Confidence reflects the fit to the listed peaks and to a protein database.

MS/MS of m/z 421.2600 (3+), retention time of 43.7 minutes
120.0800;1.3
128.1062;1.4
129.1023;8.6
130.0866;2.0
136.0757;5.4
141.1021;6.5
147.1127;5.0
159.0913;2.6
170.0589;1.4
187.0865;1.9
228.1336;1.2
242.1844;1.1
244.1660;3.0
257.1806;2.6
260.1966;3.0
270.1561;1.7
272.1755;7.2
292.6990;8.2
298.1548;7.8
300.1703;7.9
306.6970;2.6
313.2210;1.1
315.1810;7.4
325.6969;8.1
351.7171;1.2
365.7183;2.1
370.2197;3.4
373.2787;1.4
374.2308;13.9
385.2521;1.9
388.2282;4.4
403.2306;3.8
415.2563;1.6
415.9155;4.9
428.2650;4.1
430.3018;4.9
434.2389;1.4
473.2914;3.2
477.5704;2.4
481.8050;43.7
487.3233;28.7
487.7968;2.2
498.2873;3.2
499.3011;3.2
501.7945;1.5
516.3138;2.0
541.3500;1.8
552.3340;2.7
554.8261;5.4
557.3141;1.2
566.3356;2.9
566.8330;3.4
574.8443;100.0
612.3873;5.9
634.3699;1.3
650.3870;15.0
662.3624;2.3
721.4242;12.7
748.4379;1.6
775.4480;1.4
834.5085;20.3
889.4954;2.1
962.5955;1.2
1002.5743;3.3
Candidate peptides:
* LWKIAYGGLLK (0.99)
Formula: C63H100N14O13; Precursor mass error: -1.0 ppm; Cleavages seen: 10 of 10; Measured neutral mass: 1260.758 Da
Annotated peaks: 129.1023 y1-H2O | 130.0866 y1-NH3 | 136.0757 imm(Y) | 147.1127 y1 | 159.0913 imm(W) | 228.1336 internal GGL | 242.1844 y2-H2O | 244.1660 y5(2+) | 260.1966 y2 | 272.1755 a2 | 300.1703 b2 | 306.6970 b5(2+) | 313.2210 internal KIA | 315.1810 internal WK | 325.6969 y6(2+) | 373.2787 y3 | 388.2282 b6(2+) | 415.2563 precursor-H2O(3+) | 428.2650 b3 | 430.3018 y4 | 473.2914 y9-NH3(2+) | 481.8050 y9(2+) | 487.3233 y5 | 499.3011 internal WKIA | 501.7945 b9(2+) | 541.3500 b4 | 566.3356 y10-NH3(2+) | 566.8330 y10-NH3(2+) 13C | 574.8443 y10(2+) | 612.3873 b5 | 650.3870 y6 | 721.4242 y7 | 775.4480 b6 | 834.5085 y8 | 889.4954 b8 | 962.5955 y9 | 1002.5743 b9

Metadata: Sample conditions: run type: standard. Fragment ions were generated by HCD. Material: synthetic peptides.